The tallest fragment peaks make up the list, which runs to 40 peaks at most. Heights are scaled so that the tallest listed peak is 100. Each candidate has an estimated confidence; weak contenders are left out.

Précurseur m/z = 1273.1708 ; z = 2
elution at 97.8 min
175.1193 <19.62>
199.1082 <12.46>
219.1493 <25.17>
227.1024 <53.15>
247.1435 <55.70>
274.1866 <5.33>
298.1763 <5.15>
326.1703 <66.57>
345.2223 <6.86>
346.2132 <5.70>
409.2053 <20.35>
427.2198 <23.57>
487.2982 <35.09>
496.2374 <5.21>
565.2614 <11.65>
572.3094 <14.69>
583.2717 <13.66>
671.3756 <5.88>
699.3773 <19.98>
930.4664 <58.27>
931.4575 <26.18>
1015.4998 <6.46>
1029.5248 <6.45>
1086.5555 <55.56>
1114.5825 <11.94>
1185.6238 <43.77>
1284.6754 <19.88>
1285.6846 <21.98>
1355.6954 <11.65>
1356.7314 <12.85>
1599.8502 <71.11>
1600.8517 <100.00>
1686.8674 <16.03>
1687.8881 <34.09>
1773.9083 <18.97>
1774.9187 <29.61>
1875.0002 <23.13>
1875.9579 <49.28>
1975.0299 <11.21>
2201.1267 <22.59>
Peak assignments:
y1: 175.1193
PE-CO internal: 199.1082
a2: 219.1493
PE internal: 227.1024
b2: 247.1435
y2: 274.1866
VPE internal: 326.1703
y3: 345.2223
b3: 346.2132
PEVT internal: 427.2198
y5: 487.2982
b5: 572.3094
b6: 671.3756
y7: 699.3773
y10: 930.4664
y11: 1029.5248
y12: 1086.5555
y13: 1185.6238
y14: 1284.6754
y14 13C: 1285.6846
y17: 1599.8502
y17 13C: 1600.8517
y18: 1686.8674
y19: 1773.9083
y19 13C: 1774.9187
b23: 2201.1267
Match: VFVPEVTSSPFAVVGVGSSPDAAAVR (0.99)
Explained intensity: 77%; Bond coverage: 17 of 25

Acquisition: The biological source of the sample is Microbacterium sp. Recorded for this sample: strain: HG3. Digestion was done with trypsin. Data acquired on Q Exactive HF.